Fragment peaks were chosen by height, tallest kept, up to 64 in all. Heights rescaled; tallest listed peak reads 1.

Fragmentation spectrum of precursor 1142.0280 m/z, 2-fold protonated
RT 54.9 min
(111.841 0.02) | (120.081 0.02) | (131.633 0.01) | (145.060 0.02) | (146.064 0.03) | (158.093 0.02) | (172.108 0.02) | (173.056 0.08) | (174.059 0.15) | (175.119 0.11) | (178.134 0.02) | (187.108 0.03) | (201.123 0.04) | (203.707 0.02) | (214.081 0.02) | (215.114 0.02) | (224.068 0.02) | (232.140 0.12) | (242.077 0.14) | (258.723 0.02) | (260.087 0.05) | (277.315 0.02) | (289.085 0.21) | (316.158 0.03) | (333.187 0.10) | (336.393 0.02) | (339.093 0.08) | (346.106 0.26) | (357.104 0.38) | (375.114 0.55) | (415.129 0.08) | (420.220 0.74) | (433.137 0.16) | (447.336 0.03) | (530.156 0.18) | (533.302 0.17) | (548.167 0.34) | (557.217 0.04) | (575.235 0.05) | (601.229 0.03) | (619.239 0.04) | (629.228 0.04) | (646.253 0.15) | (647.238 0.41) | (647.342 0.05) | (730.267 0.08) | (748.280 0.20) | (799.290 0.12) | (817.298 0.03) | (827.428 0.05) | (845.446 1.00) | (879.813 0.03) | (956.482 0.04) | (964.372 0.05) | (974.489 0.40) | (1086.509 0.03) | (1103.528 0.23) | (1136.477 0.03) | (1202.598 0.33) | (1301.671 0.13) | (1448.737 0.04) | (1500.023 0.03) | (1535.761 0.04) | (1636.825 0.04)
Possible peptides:
- [Carbamyl]-MDGSNVTSFVVEEPTNISTGR (prob. 99%)
Modified residues: carbamylation on the N-terminus
Molecular formula: C94H151N27O37S
Bond coverage: 14 of 20
Source protein: Proto-oncogene Mas (MAS1, P04201)
Protein positions: 1-21
Organism: Homo sapiens
Observed mass: 2282.041 Da
Order not shown by the fragments: M1-V6, P14-T15
Matched peaks:
845.446  y8
420.220  y4
647.238  b6
974.489  y9
1202.598  y11
1103.528  y10
533.302  y5
242.077  int(DGS-H2O)
1301.671  y12
232.140  y2
175.119  y1
333.187  y3
173.056  int(DG)
260.087  int(DGS)
964.372  b9-H2O
647.342  y6
827.428  y8-H2O
201.123  int(VT)
956.482  y9-H2O
1535.761  y14
1636.825  y15
629.228  b6-H2O
1448.737  y13
316.158  y3-NH3
1086.509  y10-NH3
215.114  y2-NH3
158.093  y1-NH3
145.060  int(GS)
120.081  immonium F

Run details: organism=Homo sapiens. Proteolytic enzyme: trypsin. Fragment ions were generated by HCD.